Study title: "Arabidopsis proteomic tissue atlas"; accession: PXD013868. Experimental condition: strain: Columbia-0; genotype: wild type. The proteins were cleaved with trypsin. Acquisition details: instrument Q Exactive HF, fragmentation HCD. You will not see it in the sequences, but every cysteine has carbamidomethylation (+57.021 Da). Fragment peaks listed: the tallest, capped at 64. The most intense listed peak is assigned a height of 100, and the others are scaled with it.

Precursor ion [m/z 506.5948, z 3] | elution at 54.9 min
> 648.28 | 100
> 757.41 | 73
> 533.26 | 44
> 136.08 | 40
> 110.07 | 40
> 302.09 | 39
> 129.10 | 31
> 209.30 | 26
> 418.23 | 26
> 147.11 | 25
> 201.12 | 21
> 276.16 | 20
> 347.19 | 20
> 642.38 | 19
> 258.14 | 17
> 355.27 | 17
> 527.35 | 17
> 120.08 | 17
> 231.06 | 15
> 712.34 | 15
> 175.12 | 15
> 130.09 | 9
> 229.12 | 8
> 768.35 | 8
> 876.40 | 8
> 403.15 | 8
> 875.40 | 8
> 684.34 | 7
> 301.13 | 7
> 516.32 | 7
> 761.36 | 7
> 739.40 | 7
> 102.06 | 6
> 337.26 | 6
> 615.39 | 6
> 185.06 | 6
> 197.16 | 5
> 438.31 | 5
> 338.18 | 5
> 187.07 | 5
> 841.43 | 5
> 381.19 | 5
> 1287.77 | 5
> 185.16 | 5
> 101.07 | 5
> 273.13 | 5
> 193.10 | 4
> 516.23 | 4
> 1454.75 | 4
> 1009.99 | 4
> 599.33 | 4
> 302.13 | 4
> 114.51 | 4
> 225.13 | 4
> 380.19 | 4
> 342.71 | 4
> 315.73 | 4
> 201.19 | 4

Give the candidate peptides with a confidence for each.
1. KLITADDLDDAAEK	0.99

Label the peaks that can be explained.
648.28 y6, 757.41 b7, 533.26 y5, 129.10 y1-H2O, 418.23 y4, 147.11 y1, 201.12 int DL-CO, 276.16 y2, 347.19 y3, 642.38 b6, 258.14 y2-H2O, 355.27 b3, 527.35 b5, 231.06 int DD, 130.09 y1-NH3, 229.12 int DL, 876.40 y8, 403.15 int TADD, 761.36 y7, 739.40 b7-H2O, 102.06 Imm-E, 337.26 b3-H2O, 438.31 b4-H2O, 187.07 int AD, 381.19 y7++, 516.23 y5-NH3

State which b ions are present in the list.
b3, b5, b6 and b7.

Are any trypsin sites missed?
Missed cleavage count: 1; located after K1.

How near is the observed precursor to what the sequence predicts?
The m/z calculates to 506.5946, so the error is +0.3 ppm.

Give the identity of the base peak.
At m/z 648.28 the ion is y6, which denotes the last 6 residues (DDAAEK), charge 1+.